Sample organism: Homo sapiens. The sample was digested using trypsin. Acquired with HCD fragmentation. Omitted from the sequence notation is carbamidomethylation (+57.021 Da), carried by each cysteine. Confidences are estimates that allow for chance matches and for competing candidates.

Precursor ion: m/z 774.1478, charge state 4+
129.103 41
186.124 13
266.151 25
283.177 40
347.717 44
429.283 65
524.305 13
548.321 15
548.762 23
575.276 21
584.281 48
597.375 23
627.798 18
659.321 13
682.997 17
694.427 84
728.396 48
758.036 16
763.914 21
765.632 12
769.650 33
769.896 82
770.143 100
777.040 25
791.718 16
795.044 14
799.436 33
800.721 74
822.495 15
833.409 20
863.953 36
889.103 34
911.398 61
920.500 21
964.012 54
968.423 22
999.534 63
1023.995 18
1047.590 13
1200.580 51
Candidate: NGPERGGQDGKASLEAHRDAPGAGAPPAPGKK
Match probability: 90%
Mods: none | Formula: C129H209N45O44 | Theoretical neutral mass: 3092.5500 Da | Intensity explained: 95% | From protein: Serine/threonine-protein phosphatase 6 regulatory subunit 2 (PPP6R2, O75170) | Protein positions: 668-699 | Species: Homo sapiens | Order not fixed by the main ion series: N1-D9, H17-D19, P21-A23, P27-A28, P29-K32
Peak labels: y1-H2O+ at 129.103; internal-GK at 186.124; internal-APP at 266.151; internal-PGK at 283.177; y7++ at 347.717; y4+ at 429.283; y12++ at 524.305; internal-PPAPGK at 548.321; b11++ at 548.762; b12-H2O++ at 575.276; b12++ at 584.281; y6+ at 597.375; b13++ at 627.798; b19+++ at 659.321; b20+++ at 682.997; y7+ at 694.427; y23+++ at 728.396; b23+++ at 758.036; y16++ at 763.914; prec-H2O++++ at 769.650; prec-NH3++++ at 769.896; prec-NH3++++ M+1 at 770.143; b24+++ at 777.040; y17++ at 799.436; b25+++ at 800.721; y9+ at 822.495; y18++ at 863.953; b28+++ at 889.103; b9+ at 911.398; y19++ at 920.500; y20++ at 964.012; b10+ at 968.423; y21++ at 999.534; b20++ at 1023.995; y12+ at 1047.590; b25++ at 1200.580